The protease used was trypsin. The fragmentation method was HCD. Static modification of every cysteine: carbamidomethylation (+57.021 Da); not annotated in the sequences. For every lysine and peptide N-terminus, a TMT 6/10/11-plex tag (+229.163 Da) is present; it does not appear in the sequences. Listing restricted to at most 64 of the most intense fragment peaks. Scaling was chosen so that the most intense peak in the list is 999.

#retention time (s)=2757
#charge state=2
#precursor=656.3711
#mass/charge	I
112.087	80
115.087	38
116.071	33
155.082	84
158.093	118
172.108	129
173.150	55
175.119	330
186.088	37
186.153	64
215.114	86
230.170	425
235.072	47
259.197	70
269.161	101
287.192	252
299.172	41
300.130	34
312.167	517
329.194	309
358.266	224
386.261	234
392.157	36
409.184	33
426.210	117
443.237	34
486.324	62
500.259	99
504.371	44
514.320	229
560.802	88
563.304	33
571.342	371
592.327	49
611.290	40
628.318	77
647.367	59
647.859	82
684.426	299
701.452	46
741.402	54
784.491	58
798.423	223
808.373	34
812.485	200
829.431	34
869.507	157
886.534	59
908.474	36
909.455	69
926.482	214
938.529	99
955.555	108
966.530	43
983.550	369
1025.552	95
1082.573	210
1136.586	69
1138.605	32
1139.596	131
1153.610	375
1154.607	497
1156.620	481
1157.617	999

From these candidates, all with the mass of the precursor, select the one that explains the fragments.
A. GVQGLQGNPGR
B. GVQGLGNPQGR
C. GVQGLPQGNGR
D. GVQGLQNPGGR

The answer is A.

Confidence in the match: 99%
Fragment ions:
* 175.119 = y1
* 329.194 = y3
* 443.237 = y4
* 500.259 = y5
* 628.318 = y6
* 741.402 = y7
* 798.423 = y8
* 926.482 = y9
* 1025.552 = y10
* 287.192 = b1
* 386.261 = b2
* 514.320 = b3
* 571.342 = b4
* 684.426 = b5
* 812.485 = b6
* 869.507 = b7
* 983.550 = b8
* 158.093 = y1-NH3
* 215.114 = y2-NH3
* 312.167 = y3-NH3
* 426.210 = y4-NH3
* 611.290 = y6-NH3
* 909.455 = y9-NH3
* 966.530 = b8-NH3
* 259.197 = a1
* 358.266 = a2
* 486.324 = a3
* 784.491 = a6
* 955.555 = a8
* 647.367 = precursor-H2O++
* 647.859 = precursor-NH3++
* 155.082 = int(PG)
* 186.088 = int(QG)
* 299.172 = int(QGL)
* 300.130 = int(QGN)
* 112.087 = immonium R-NH3
* 230.170 = whole tag